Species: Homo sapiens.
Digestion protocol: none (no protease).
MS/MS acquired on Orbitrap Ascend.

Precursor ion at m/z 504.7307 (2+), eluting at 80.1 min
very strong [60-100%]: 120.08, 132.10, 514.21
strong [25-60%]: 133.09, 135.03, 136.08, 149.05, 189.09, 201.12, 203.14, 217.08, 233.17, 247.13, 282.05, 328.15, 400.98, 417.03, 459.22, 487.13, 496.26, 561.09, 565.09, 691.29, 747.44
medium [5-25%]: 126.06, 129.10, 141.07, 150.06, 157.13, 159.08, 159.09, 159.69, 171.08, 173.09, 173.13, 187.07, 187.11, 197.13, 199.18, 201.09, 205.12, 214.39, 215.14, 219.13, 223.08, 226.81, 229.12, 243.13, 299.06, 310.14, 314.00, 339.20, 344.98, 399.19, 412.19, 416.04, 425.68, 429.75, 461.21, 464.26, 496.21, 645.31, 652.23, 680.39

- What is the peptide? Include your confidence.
  SEFPTEADL
Certainty: 0.95

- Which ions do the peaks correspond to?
  120.08 is immonium F; 132.10 is y1; 189.09 is a2; 217.08 is b2; 229.12 is y2-H2O; 247.13 is y2; 310.14 is PTE-H2O internal; 328.15 is PTE internal; 399.19 is PTEA internal; 461.21 is b4; 514.21 is PTEAD internal; 645.31 is y6; 691.29 is b6

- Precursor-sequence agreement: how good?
  Calculated m/z: 504.7297; error: +2.1 ppm.